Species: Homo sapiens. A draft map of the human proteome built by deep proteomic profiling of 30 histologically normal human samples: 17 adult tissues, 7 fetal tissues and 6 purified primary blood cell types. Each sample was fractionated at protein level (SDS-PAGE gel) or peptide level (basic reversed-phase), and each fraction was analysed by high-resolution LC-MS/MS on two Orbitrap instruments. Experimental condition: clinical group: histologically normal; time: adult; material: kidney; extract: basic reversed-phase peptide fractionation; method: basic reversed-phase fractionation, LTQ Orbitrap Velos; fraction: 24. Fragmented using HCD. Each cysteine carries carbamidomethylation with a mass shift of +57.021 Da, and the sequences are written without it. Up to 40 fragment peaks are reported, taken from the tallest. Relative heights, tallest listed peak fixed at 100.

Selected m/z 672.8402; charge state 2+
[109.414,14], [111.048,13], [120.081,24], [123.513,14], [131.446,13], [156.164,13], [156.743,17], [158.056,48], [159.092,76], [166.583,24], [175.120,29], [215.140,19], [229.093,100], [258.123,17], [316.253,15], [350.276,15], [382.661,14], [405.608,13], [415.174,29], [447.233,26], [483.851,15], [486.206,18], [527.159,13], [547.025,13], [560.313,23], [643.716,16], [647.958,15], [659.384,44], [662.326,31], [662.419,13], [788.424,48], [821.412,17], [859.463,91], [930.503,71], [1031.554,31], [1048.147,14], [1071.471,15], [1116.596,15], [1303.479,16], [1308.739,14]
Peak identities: y1 = 175.120; y4 = 447.233; y5 = 560.313; y6 = 659.384; y7 = 788.424; y8 = 859.463; y9 = 930.503; y10 = 1116.596; b2 = 158.056; b3 = 229.093; b4 = 415.174; b5 = 486.206; internal AW = 258.123; Imm-W = 159.092
Interpretation: [+43.0058]-GGAWAAEVISNAR (very strong)
Molecular formula: C57H89N19O19
Error: +5.7 ppm
Explained intensity: 60%
Bond coverage: 9 of 12
Residues the ladder does not order: G1-G2, S10-A12